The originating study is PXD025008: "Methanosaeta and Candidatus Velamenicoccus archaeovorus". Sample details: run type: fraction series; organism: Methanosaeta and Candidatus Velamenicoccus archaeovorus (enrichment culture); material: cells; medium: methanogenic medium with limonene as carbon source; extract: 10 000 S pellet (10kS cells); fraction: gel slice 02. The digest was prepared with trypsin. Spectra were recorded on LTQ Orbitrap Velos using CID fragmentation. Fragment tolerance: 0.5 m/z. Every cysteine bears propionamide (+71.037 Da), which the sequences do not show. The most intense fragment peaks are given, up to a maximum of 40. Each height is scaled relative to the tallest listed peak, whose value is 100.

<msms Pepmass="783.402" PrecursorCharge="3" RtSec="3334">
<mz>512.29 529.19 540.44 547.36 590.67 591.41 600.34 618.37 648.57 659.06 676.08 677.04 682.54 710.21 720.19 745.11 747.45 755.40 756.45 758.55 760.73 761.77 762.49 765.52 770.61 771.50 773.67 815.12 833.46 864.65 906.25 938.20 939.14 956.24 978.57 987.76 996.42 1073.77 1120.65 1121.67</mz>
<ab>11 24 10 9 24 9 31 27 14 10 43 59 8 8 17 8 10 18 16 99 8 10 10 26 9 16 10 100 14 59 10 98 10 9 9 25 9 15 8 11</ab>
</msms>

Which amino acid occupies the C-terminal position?
Residue: arginine (R).

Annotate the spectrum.
y14^2 (815.12) | y13^2 (758.55) | y16^2 (938.20) | y12^2 (677.04) | y15^2 (864.65) | y5 (600.34) | y17^2 or b18^2 (987.76) | b7 (720.19) | y19^2 (1073.77) | b8 (833.46) | y11^2 (648.57) | y9^2 (540.44) | b9 (996.42)

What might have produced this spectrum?
  DSGDVM[Oxidation]VLYGDTPLIRPQTVR: 99%

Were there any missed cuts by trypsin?
It has none.

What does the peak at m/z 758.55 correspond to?
Peak at m/z 758.55, assigned y13^2: the last 13 residues (YGDTPLIRPQTVR), charge 2+.

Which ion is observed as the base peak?
The ion y14^2 accounts for m/z 815.12: the last 14 residues (LYGDTPLIRPQTVR), charge 2+.